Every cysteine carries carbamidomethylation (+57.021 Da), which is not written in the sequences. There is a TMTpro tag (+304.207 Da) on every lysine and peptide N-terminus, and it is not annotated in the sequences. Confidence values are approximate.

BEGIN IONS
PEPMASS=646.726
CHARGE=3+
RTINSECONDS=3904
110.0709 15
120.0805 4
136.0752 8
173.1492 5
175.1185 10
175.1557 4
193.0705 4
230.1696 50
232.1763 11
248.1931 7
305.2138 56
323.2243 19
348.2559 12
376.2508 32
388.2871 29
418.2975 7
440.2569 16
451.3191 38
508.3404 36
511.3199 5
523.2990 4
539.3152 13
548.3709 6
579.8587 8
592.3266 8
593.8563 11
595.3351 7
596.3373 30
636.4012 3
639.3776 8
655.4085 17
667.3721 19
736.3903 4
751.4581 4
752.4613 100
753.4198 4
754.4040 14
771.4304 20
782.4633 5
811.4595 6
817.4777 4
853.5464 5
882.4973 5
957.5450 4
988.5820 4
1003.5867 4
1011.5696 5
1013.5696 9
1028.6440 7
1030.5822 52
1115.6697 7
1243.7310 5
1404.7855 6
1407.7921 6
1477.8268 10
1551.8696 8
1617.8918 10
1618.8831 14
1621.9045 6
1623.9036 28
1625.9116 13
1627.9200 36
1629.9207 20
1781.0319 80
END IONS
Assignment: AYGASKPFGK (confident)
Mods: only the fixed ones; Molecular formula: C72[13C]21H147N15[15N]6O22; Calculated mass: 1937.1556 Da; Organism: Mus musculus
Fragment matches: y1+ 451.3191, y2+ 508.3404, y3+ 655.4085, y4+ 752.4613, y6++ 636.4012, b1+ 376.2508, b2+ 539.3152, b3+ 596.3373, b4+ 667.3721, b5+ 754.4040, b6++ 593.8563, b5-H2O+ 736.3903, a1+ 348.2559, a2+ 511.3199, a4+ 639.3776, imm(F) 120.0805, imm(Y) 136.0752, tag ion 305.2138

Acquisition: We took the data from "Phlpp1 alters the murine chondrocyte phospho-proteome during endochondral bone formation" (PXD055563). Sample from Mus musculus. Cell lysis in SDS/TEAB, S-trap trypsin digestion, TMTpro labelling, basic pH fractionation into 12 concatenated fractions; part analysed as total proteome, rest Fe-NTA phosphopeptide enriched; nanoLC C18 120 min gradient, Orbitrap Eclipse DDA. The peptides result from digestion with trypsin.